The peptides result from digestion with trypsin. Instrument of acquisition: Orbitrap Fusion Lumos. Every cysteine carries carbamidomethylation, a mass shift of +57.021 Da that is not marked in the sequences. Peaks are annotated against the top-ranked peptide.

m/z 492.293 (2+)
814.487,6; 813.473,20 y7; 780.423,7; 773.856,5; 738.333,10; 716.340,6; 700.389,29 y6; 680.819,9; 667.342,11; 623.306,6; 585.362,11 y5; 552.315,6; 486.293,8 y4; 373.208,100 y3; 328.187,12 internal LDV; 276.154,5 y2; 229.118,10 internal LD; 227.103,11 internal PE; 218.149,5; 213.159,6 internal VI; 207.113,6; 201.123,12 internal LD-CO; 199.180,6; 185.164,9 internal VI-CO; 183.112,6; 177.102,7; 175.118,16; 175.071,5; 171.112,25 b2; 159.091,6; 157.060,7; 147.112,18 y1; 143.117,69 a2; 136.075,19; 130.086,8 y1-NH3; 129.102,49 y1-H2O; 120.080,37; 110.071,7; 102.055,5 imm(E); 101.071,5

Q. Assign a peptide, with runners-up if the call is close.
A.
#1 GLLDVIPEK (99%)

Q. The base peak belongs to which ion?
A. m/z 373.208: y3, the last 3 residues (PEK), charge 1+.

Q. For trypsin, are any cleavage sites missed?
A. No missed sites.